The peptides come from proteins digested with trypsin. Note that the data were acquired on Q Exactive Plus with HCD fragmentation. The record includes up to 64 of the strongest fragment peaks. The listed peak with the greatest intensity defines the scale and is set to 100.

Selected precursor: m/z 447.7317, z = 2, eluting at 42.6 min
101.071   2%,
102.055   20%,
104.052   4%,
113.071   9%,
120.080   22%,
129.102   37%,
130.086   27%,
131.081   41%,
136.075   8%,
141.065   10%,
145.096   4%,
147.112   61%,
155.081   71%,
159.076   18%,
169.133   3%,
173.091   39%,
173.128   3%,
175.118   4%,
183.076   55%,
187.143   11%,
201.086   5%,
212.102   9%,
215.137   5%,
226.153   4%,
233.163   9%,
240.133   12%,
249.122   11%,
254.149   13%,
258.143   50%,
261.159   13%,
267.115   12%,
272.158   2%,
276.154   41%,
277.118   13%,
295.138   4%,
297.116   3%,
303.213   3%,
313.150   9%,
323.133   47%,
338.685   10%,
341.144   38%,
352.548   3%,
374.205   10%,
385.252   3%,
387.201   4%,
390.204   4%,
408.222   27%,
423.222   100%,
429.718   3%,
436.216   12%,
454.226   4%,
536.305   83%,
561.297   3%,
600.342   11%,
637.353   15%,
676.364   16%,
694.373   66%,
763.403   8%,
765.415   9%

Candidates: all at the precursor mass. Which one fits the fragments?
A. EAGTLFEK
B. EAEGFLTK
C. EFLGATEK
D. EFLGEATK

Answer: A, EAGTLFEK. Matched b and y ions: 8 for A, 4 for B, 5 for C and 4 for D.

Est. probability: 0.99
Matched peaks: a1 (102.055) | imm. F (120.080) | y1-H2O (129.102) | y1-NH3 (130.086) | int. GT-CO (131.081) | int. GT-H2O (141.065) | y1 (147.112) | int. GT (159.076) | a2 (173.091) | b2-H2O (183.076) | int. TL-CO (187.143) | b2 (201.086) | int. TL (215.137) | int. LF-CO (233.163) | int. FE-CO (249.122) | int. GTL-H2O (254.149) | y2-H2O (258.143) | int. LF (261.159) | int. GTL (272.158) | y2 (276.154) | int. FE (277.118) | y6-H2O^2 (338.685) | b4-H2O (341.144) | y7-H2O^2 (374.205) | y3 (423.222) | b5-H2O (454.226) | y4 (536.305) | y5 (637.353) | y6-H2O (676.364) | y6 (694.373) | y7 (765.415)